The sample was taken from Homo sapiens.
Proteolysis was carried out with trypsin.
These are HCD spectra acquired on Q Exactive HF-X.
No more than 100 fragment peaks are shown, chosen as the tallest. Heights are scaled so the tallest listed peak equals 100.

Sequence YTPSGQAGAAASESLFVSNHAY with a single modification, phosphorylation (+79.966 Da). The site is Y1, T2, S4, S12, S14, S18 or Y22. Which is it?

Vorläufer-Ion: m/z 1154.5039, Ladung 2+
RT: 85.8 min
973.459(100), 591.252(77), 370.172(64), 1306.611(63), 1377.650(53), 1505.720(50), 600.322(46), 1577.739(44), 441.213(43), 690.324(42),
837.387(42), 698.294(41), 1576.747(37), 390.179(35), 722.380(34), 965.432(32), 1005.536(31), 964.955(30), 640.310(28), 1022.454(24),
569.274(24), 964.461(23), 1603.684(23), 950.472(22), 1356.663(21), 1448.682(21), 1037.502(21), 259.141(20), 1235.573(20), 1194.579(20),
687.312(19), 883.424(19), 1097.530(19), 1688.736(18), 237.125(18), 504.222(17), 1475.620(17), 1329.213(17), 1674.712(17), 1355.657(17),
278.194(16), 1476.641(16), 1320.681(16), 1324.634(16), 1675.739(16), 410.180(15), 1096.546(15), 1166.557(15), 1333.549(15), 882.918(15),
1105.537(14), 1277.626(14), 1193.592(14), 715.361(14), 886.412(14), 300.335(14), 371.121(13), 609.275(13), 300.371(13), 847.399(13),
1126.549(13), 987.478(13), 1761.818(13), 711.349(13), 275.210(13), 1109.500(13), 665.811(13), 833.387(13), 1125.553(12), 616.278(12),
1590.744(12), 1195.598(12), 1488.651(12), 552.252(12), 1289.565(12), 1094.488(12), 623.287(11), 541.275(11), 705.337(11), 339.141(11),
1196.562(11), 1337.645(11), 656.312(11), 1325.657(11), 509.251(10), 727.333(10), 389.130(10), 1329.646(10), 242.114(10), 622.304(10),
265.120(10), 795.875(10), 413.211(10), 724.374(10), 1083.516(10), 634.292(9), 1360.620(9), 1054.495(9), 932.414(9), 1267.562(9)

Assigned site S12: YTPSGQAGAAAS[Phospho]ESLFVSNHAY. S12 fits y9 at 1037.502 and y10 at 1166.557; the alternative, S14, fails to. The observation of y5 at 591.252, y6 at 690.324 and y7 at 837.387 is consistent with S12 and inconsistent with S18. ion(s): y13 at 1475.620, y15 at 1603.684 and y16 at 1674.712 | fits: S12 | does not fit: S4.

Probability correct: 99%
Labelled peaks:
y20-H3PO4^2 973.459
y5 591.252
internal PSGQ 370.172
y12-H3PO4 1306.611
y13-H3PO4 1377.650
y15-H3PO4 1505.720
y16-H3PO4 13C 1577.739
internal PSGQA 441.213
y6 690.324
y7 837.387
y16-H3PO4 1576.747
y3 390.179
y20^2 1022.454
y15 1603.684
y8 950.472
y14-H3PO4 1448.682
y9 1037.502
y11-H3PO4 1235.573
b7-H2O 687.312
a2 237.125
y4 504.222
y13 1475.620
y16 1674.712
internal SNHA 410.180
y10 1166.557
y11 1333.549
b10-H2O 886.412
y18-H3PO4 1761.818
b9 833.387
b6-H2O 616.278
internal SNH 339.141
internal PSG 242.114
b2 265.120
b6 634.292